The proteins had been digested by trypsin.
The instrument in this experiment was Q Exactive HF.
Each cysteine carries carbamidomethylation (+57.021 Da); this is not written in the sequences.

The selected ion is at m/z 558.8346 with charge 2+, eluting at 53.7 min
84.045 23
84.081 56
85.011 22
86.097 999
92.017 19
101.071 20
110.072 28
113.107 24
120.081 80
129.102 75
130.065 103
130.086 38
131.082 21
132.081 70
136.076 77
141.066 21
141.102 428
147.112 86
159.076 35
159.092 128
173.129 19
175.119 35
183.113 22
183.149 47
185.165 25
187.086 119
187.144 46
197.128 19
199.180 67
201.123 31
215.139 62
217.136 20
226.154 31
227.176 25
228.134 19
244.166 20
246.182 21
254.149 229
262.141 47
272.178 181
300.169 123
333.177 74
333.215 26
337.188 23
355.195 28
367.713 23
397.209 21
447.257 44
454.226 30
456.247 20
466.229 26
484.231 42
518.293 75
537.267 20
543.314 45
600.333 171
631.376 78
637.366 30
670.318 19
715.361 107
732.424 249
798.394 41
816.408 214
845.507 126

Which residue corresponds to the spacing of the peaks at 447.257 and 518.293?
The gap equals 71.036 and corresponds to alanine (A), which has a residue mass of 71.037.

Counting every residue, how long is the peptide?
The peptide is 11 residues long.

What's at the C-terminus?
The residue is lysine (K).

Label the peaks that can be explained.
147.112,y1 +K
246.182,y2 +V
333.215,y3 +S
447.257,y4 +N
518.293,y5 +A
631.376,y6 +L
732.424,y7 +T
845.507,y8 +I
159.076,b2 +GT
129.102,y1-H2O
130.086,y1-NH3
141.066,b2-H2O
254.149,b3-H2O
131.082,a2
244.166,a3
187.144,internal TI-CO
197.128,internal TI-H2O
199.180,internal II-CO
215.139,internal TI
227.176,internal II
84.081,Imm-K-NH3
86.097,Imm-L/I

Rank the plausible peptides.
GTIITLANSVK, probability 99%